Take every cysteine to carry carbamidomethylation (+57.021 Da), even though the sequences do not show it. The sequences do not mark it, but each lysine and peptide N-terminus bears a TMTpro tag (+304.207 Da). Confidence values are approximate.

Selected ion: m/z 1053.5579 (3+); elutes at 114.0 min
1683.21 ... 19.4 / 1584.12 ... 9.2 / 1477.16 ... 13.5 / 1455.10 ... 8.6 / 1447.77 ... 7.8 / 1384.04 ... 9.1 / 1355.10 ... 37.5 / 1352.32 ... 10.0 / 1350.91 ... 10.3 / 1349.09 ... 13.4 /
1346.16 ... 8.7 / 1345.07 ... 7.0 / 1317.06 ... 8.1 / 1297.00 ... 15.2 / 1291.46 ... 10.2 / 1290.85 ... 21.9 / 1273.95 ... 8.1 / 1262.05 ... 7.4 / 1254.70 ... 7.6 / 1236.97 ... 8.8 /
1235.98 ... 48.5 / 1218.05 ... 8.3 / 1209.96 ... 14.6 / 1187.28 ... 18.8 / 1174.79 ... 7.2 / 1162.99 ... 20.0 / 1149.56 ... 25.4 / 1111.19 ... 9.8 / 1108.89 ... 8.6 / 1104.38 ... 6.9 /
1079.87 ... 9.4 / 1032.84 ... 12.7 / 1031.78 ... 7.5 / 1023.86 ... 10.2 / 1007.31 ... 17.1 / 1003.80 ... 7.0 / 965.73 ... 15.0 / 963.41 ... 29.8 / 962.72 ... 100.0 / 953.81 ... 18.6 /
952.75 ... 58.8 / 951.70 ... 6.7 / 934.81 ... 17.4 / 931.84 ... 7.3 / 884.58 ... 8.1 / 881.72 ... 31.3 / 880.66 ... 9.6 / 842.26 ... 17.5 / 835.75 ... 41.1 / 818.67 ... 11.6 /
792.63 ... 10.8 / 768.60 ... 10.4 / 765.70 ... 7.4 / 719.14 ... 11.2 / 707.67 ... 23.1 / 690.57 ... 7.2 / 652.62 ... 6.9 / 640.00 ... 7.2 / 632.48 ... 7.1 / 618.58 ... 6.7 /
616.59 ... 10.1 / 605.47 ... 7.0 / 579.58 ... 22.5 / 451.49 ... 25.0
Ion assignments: 451.49 [y(1) +K] | 579.58 [y(2) +Q] | 707.67 [y(3) +Q] | 835.75 [y(4) +Q] | 934.81 [y(5) +V] | 1235.98 [y(7) +WD] | 618.58 [y(7)^2] | 1349.09 [y(8) +L] | 1477.16 [y(9) +Q] | 605.47 [b(3) +EGN] | 768.60 [b(4) +Y] | 881.72 [b(5) +L] | 952.75 [b(6) +A] | 1108.89 [b(8) +VG] | 1209.96 [b(9) +T] | 1297.00 [b(10) +S] | 1384.04 [b(11) +S] | 1455.10 [b(12) +A] | 1584.12 [b(13) +E] | 792.63 [b(13)^2] | 1683.21 [b(14) +V] | 842.26 [b(14)^2] | 962.72 [b(16)^2 +QL] | 1162.99 [b(19)^2 +WDV] | 1290.85 [b(21)^2 +QQ] | 1355.10 [b(22)^2 +Q] | 690.57 [y(3)-17] | 818.67 [y(4)-17] | 1031.78 [y(6)-18] | 1032.84 [y(6)-17] | 719.14 [b(12)-18^2] | 1346.16 [b(22)-18^2] | 1023.86 [a(7)] | 1218.05 [b(20)-18^2 or y(7)-18] | 953.81 [b(6) 13C] | 1236.97 [y(7) 13C]
Shortlist: {"EGNYLAVGTSSAEVQLWDVQQQK": 0.99}
Modified residues: only the fixed ones | Elemental formula: C127[13C]14H222N32[15N]4O45 | Monoisotopic mass: 3157.6541 Da | Error: -0.7 ppm | Share of listed intensity explained: 71% | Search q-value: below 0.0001 | Source protein: Cell division cycle protein 20 homolog (CDC20, Q12834) | Taxon: Homo sapiens | Precursor neutral mass: 3157.652 Da

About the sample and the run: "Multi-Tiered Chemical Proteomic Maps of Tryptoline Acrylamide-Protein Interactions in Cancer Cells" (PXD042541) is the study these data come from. Sample organism: Homo sapiens. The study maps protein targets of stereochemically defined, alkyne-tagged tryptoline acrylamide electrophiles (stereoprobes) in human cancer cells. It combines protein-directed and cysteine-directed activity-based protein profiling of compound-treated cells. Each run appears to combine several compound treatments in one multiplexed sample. Conditions of this sample: strain: Ramos; material: cells. Proteins were proteolysed with trypsin. Method used for fragmentation: CID. Fragments were measured at unit resolution, so match them within 0.5 m/z.